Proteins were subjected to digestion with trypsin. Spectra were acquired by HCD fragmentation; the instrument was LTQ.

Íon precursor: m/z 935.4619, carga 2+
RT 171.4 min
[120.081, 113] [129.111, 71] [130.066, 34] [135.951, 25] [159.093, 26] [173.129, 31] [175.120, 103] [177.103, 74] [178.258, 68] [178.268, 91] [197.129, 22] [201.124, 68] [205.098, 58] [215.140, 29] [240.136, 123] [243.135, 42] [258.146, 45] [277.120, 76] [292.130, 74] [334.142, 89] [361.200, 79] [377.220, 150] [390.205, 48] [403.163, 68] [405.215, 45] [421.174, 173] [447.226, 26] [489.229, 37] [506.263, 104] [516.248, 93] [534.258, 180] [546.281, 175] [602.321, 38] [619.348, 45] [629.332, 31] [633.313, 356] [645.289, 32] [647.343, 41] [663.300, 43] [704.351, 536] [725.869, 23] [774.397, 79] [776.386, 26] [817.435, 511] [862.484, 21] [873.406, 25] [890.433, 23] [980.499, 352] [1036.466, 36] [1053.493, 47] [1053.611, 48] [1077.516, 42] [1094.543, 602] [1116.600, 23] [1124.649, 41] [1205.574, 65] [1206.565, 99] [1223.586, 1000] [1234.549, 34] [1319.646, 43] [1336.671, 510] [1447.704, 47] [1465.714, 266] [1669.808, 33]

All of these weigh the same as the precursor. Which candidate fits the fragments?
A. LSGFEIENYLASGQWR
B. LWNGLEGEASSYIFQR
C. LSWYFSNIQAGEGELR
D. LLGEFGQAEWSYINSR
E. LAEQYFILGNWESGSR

A, that is, LSGFEIENYLASGQWR. Ion matches (b and y): 20 for A, 1 for B, 3 for C, 1 for D and 2 for E.

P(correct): 99%
Interpreted peaks:
175.120: y1+
361.200: y2+
546.281: y4+
633.313: y5+
704.351: y6+
817.435: y7+
980.499: y8+
1094.543: y9+
1223.586: y10+
1336.671: y11+
1465.714: y12+
1669.808: y14+
201.124: b2+
258.146: b3+
405.215: b4+
534.258: b5+
647.343: b6+
776.386: b7+
890.433: b8+
1053.493: b9+
1077.516: y9-NH3+
1205.574: y10-H2O+
1206.565: y10-NH3+
1319.646: y11-NH3+
1447.704: y12-H2O+
240.136: b3-H2O+
516.248: b5-H2O+
629.332: b6-H2O+
873.406: b8-NH3+
1036.466: b9-NH3+
173.129: a2+
377.220: a4+
506.263: a5+
619.348: a6+
177.103: int(GF-CO)
205.098: int(GF)
215.140: int(EI-CO)
243.135: int(EI)
277.120: int(FE)
292.130: int(SGF)
334.142: int(GFE)
390.205: int(FEI)
421.174: int(SGFE)
447.226: int(GFEI)
120.081: imm F
159.093: imm W